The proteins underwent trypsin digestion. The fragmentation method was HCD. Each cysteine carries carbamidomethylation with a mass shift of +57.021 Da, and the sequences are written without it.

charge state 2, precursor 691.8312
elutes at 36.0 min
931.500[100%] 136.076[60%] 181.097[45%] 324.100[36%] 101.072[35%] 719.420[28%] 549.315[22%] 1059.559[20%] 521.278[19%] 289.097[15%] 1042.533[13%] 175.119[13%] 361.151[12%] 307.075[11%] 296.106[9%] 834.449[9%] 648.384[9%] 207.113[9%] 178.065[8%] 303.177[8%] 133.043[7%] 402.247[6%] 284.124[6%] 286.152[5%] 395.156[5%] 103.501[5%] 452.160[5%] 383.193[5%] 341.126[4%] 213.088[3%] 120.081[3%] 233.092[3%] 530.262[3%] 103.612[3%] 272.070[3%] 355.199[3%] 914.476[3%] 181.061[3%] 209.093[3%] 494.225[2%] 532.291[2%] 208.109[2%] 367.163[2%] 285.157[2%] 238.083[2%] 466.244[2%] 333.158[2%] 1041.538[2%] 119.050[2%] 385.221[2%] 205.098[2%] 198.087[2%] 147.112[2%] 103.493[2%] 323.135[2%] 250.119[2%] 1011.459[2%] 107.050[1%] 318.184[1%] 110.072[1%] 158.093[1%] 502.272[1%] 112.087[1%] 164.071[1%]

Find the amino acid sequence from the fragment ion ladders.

Neutral mass 1381.648 Da (precursor m/z 691.8312, 2+).

y series, read from the C-terminus, starting from water plus a proton (19.018):
y1 175.119: +156.101 = R
y2 303.177: +128.058 = Q
y3 402.247: +99.070 = V
y4 549.315: +147.068 = F
y5 648.384: +99.069 = V
y6 719.420: +71.036 = A
y7 834.449: +115.029 = D
y8 931.500: +97.051 = P
y9 1059.559: +128.059 = Q
Taking the last y ion from MH+ leaves 323.10 = a gap that could be C(+57.02) + Y

b-ion series, N-terminus onward, starting at 1.007 (a proton):
b2 324.100: +323.093 = a gap that could be C(+57.02) + Y
b3 452.160: +128.060 = Q

Sequence with mass gaps: {323.093}QPDAVFVQR.

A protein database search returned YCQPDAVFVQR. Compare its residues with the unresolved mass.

323.093 = YC(+57.02) (calculated 323.094)
Whole peptide: calculated 1381.645 Da, measured 1381.648.

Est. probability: 99%
Assignments: 175.12 -> y1 | 303.18 -> y2 | 402.25 -> y3 | 549.32 -> y4 | 648.38 -> y5 | 719.42 -> y6 | 834.45 -> y7 | 931.50 -> y8 | 1059.56 -> y9 | 324.10 -> b2 | 452.16 -> b3 | 158.09 -> y1-NH3 | 286.15 -> y2-NH3 | 385.22 -> y3-NH3 | 532.29 -> y4-NH3 | 914.48 -> y8-NH3 | 1042.53 -> y9-NH3 | 521.28 -> y9-H2O++ | 296.11 -> a2 | 213.09 -> PD internal | 284.12 -> PDA internal | 289.10 -> CQ internal | 318.18 -> AVF internal | 383.19 -> PDAV internal | 530.26 -> PDAVF internal | 101.07 -> immonium Q | 112.09 -> immonium R-NH3 | 120.08 -> immonium F | 133.04 -> immonium C(cam) | 136.08 -> immonium Y